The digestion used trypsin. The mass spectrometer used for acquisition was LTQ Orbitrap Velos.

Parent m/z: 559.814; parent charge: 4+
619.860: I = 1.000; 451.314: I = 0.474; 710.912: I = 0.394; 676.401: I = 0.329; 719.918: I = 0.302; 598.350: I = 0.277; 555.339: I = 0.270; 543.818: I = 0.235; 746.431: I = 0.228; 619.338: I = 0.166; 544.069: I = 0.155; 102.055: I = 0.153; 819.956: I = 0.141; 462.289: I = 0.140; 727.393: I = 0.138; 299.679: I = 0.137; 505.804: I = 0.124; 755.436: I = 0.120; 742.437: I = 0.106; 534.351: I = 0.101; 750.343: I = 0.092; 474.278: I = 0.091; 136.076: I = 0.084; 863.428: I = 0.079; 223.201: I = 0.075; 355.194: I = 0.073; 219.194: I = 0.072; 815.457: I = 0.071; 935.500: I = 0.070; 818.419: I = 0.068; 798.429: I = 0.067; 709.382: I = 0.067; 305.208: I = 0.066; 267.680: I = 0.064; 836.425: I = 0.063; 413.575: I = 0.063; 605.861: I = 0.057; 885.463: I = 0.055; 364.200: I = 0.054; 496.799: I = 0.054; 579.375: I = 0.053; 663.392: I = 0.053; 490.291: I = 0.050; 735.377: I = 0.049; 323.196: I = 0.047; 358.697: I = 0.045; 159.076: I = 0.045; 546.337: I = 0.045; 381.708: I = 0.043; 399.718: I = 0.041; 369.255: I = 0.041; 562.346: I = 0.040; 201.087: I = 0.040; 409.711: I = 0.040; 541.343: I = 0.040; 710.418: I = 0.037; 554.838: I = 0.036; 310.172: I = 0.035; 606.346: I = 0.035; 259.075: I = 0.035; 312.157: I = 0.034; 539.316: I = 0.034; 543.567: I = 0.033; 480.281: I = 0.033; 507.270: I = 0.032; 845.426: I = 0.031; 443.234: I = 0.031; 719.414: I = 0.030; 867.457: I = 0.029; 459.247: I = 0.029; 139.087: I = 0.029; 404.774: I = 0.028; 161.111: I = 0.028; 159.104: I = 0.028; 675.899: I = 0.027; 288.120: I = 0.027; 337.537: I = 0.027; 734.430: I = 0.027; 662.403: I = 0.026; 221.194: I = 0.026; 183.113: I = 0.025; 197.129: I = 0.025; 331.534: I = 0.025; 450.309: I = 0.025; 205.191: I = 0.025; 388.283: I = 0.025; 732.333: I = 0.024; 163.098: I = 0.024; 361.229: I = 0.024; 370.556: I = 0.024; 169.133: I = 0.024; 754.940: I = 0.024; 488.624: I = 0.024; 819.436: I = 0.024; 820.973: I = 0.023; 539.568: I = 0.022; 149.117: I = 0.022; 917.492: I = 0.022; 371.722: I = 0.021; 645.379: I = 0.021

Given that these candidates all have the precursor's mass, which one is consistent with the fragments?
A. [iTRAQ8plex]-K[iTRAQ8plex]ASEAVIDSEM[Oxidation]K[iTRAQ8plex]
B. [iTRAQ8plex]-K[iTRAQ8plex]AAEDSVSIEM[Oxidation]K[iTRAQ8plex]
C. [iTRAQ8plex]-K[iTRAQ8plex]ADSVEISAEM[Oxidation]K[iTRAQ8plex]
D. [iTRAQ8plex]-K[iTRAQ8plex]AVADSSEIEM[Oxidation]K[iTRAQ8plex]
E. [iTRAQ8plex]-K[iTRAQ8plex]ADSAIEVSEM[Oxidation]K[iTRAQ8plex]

The answer is C. Matched b and y ions by option: 9 for A, 9 for B, 19 for C, 9 for D and 12 for E.

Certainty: 90%
Peaks accounted for: 619.860 b6^2 | 451.314 y1 | 710.912 b8-18^2 | 676.401 b7^2 | 719.918 b8^2 | 598.350 y2 | 555.339 b5^2 | 543.818 p-64^4 | 746.431 b9-18^2 | 544.069 p-64^4 iso1 | 102.055 immonium E | 819.956 b10^2 | 462.289 b3^2 | 727.393 y3 | 299.679 y2^2 | 505.804 b4^2 | 755.436 b9^2 | 534.351 y2-64 | 355.194 y3-18^2 | 798.429 y4 | 709.382 y3-18 | 305.208 intact tag | 267.680 y2-64^2 | 885.463 y5 | 364.200 y3^2 | 496.799 b4-18^2 | 663.392 y3-64 | 159.076 SA internal | 546.337 b5-18^2 | 399.718 y4^2 | 369.255 b1^2 | 201.087 AE internal | 443.234 y5^2 | 867.457 y5-18 | 404.774 b2^2 | 288.120 SAE internal | 734.430 y4-64